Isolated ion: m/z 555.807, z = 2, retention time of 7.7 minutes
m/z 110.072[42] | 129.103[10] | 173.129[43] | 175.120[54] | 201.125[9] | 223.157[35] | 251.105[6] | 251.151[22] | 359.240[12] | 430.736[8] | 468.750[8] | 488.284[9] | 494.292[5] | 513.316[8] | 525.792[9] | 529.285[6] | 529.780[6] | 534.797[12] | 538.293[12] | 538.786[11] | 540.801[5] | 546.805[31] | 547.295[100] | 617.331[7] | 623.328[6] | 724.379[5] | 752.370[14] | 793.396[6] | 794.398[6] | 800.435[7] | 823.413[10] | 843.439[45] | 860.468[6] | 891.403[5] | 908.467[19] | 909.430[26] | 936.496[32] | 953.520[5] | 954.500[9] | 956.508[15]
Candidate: HISREEALR, almost certain
PTMs: none
Theoretical neutral mass: 1109.5942 Da
Matched intensity: 76%
Precursor neutral mass: 1109.599 Da
Order taken from the database: H1-I2, S3-R4
Interpreted peaks: imm(H) 110.072, int IS-CO 173.129, y1 175.120, int IS 201.125, a2 223.157, b2 251.151, y3 359.240, y7++ 430.736, b8++ 468.750, y4 488.284, b4 494.292, p-H2O++ 546.805, p-NH3++ 547.295, y5 617.331, b5 623.328, a6 724.379, b6 752.370, b7 823.413, y7-NH3 843.439, y7 860.468, b8 936.496, y8-NH3 956.508

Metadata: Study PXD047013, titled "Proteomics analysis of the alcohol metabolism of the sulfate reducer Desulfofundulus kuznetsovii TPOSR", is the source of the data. Sample origin: Desulfofundulus sp. TPOSR. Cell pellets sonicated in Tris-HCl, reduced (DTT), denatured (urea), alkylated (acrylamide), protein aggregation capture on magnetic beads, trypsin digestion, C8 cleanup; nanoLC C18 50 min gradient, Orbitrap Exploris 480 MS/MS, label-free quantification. Experimental condition: strain: TPOSR (DSM 110707); genome: GCF_011393055.1; material: cells; treatment: methanol (20 mM) as electron donor; time: mid-exponential phase. The sample was digested using trypsin. MS instrument: Orbitrap Exploris 480 | fragmentation: HCD.